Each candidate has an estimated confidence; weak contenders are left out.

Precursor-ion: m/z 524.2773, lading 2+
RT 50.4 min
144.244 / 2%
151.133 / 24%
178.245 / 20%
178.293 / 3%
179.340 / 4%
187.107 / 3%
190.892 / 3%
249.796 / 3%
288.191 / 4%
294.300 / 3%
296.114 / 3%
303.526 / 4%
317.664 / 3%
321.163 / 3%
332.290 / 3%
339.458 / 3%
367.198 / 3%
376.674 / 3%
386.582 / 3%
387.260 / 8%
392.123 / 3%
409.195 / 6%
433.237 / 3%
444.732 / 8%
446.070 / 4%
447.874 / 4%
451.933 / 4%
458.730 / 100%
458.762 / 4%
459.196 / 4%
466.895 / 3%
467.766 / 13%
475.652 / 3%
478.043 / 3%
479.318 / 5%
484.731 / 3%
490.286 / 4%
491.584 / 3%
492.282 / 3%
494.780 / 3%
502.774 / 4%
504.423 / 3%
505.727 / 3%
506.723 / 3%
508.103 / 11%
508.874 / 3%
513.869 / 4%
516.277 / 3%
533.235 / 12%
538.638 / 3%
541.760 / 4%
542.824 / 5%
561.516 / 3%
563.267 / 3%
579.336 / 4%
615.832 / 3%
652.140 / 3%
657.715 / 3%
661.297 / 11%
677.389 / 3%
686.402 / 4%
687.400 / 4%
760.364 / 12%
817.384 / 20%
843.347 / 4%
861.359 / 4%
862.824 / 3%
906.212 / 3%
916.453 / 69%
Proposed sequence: SPYGQQVGVL (secure)
PTMs: none
Mass error: +0.4 ppm
Backbone bonds with an ion: 5 of 9
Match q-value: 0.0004
Annotation: 288.19 y3, 387.26 y4, 533.24 b5, 661.30 b6, 760.36 b7, 817.38 b8, 916.45 b9

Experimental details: The specimen is from Homo sapiens. Recorded for this sample: material: CD34-enriched hematopoietic progenitor cells from mobilized blood; clinical group: benign (no hematological malignancy); extract: HLA class I peptides (W6/32 immunoaffinity); method: nano-LC-MS/MS, Orbitrap Fusion Lumos, CID, positive. Digestion enzyme: none used. Ion dissociation was performed by CID.